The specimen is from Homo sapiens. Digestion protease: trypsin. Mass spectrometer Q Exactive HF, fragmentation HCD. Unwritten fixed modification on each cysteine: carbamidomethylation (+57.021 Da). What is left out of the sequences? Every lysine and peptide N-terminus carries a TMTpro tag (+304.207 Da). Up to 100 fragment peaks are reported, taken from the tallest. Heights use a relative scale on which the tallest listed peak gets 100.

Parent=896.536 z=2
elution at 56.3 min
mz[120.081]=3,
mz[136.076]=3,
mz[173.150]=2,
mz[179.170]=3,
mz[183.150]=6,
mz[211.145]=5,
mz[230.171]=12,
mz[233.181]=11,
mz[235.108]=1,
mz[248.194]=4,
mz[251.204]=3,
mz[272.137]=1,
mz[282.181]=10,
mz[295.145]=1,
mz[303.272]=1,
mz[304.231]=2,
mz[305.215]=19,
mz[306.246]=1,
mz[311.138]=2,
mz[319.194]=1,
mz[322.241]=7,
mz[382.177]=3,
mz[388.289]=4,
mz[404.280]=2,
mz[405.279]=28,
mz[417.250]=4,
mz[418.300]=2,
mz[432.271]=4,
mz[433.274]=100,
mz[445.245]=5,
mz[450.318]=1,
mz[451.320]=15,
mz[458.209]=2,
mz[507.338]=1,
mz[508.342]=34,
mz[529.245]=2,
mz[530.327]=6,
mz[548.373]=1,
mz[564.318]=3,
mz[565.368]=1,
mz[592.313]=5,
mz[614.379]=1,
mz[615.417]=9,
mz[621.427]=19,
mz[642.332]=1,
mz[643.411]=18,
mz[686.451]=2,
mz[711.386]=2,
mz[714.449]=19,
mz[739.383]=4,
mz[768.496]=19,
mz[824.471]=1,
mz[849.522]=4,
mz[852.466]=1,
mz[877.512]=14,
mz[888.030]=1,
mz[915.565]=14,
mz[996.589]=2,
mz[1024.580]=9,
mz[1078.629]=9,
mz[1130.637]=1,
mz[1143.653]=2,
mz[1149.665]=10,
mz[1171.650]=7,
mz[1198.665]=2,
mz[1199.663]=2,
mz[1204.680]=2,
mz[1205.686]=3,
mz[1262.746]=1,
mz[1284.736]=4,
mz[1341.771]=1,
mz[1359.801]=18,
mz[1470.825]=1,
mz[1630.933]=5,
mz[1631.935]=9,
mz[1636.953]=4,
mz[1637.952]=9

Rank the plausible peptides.
- QPIAYFFLGK | 99%

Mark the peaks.
120.08 imm. F, 136.08 imm. Y, 183.15 int(PI-CO), 211.15 int(PI), 235.11 int(AY), 282.18 int(PIA), 295.15 int(FF), 305.22 cleaved tag, 311.14 int(YF), 382.18 int(AYF), 405.28 a1, 433.27 b1, 445.25 int(PIAY), 451.32 y1, 458.21 int(YFF), 508.34 y2, 529.25 int(AYFF), 530.33 b2, 592.31 int(PIAYF), 615.42 a3, 621.43 y3, 643.41 b3, 686.45 a4, 714.45 b4, 739.38 int(PIAYFF), 768.50 y4, 849.52 a5, 877.51 b5, 888.03 prec-NH3²⁺, 915.57 y5, 996.59 a6, 1024.58 b6, 1078.63 y6, 1143.65 a7, 1149.67 y7, 1171.65 b7, 1262.75 y8, 1284.74 b8, 1359.80 y9

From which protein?
Sterile alpha motif domain-containing protein 9 (SAMD9, Q5K651), residues 1476 to 1485.